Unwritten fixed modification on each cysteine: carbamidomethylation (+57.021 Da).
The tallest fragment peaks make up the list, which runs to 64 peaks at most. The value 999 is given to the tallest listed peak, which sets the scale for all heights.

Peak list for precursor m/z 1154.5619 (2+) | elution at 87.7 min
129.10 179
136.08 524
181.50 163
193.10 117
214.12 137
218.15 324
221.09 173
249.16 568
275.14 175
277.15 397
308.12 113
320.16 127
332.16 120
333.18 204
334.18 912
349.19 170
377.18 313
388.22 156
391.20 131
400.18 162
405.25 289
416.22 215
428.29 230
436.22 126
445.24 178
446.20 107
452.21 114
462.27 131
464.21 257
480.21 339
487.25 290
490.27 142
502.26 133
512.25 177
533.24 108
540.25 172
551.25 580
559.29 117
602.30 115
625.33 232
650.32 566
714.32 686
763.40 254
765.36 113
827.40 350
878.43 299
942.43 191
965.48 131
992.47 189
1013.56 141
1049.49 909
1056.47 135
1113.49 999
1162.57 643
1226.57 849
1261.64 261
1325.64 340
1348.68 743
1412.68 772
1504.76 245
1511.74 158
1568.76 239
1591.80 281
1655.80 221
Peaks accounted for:
- 129.10: y1-H2O
- 136.08: immonium Y
- 193.10: internal YG-CO
- 214.12: internal GVG
- 218.15: y2
- 221.09: internal YG
- 249.16: a2
- 277.15: b2
- 308.12: internal GYS
- 320.16: internal YGV
- 333.18: y3
- 334.18: b3
- 377.18: internal YGVG
- 400.18: internal LGND
- 416.22: y4-CH4SO
- 462.27: a5
- 480.21: y4
- 487.25: y5-CH4SO
- 490.27: b5
- 533.24: y5-H2O
- 551.25: y5
- 650.32: y6-CH4SO
- 714.32: y6
- 763.40: y7-CH4SO
- 827.40: y7
- 878.43: y8-CH4SO
- 942.43: y8
- 965.48: b10-H2O
- 992.47: y9-CH4SO
- 1049.49: y10-CH4SO
- 1056.47: y9
- 1113.49: y10
- 1162.57: y11-CH4SO
- 1226.57: y11
- 1261.64: y12-CH4SO
- 1325.64: y12
- 1348.68: y13-CH4SO
- 1412.68: y13
- 1504.76: y15-CH4SO
- 1511.74: y14
- 1568.76: y15
- 1591.80: y16-CH4SO
- 1655.80: y16
Best candidate: IYGVGYSGVSVLGNDIYAM[Oxidation]DAK (confident, 99%)
Mass error: -0.0 ppm | Share of listed intensity explained: 82% | Neutral mass: 2307.109 Da | Stretches of unproven order: I1-Y2, V4-G5, A21-K22

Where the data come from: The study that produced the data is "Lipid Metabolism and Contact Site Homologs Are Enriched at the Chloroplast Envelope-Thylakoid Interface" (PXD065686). Material from Lathyrus oleraceus was analysed. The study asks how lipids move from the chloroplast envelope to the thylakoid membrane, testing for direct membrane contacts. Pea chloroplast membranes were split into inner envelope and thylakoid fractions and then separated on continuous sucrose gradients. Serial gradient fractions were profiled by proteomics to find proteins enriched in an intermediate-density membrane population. Conditions of this sample: material: chloroplast membrane fraction; extract: sucrose gradient membrane fraction, in-gel tryptic digest. Cleavage enzyme: trypsin. Spectra from Orbitrap Eclipse.